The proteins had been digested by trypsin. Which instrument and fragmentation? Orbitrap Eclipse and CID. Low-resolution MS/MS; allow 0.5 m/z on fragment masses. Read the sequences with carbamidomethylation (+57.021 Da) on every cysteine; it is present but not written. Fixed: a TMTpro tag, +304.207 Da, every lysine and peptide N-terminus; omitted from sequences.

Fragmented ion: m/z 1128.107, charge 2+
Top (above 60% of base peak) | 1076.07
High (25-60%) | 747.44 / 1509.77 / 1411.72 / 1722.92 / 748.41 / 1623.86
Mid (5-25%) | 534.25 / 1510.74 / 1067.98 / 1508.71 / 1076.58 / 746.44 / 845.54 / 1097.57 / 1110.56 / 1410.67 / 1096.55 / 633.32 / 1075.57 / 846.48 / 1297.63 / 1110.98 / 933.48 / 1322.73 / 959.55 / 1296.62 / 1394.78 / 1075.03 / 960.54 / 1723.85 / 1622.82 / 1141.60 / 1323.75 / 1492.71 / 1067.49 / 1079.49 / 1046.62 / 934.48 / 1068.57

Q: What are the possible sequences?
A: NDVLVNSIYADGLMSLAR
Probability: 99%
Not ruled out: none close

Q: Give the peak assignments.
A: y7 (747.44); y9 (933.48); y10 (1096.55); y12 (1296.62); y13 (1410.67); y14 (1509.77); y15 (1622.82); b2 (534.25); b3 (633.32); b4 (746.44); b5 (845.54); b6 (959.55); b7 (1046.62); b9 (1322.73); b11 (1508.71); y10-NH3 (1079.49); y14-NH3 (1492.71); b8-H2O (1141.60); y7 13C (748.41); b5 13C (846.48); b9 13C (1323.75); y14 13C (1510.74)

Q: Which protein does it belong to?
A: Mannosylglycerate hydrolase MGH1-like glycoside hydrolase domain-containing protein (KY5_0712, A0A291Q1W1), residues 224 to 241.

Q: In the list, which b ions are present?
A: b2, b3, b4, b5, b6, b7, b9 and b11.

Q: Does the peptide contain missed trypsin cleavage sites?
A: None were missed.

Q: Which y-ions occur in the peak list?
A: y7, y9, y10, y12, y13, y14 and y15.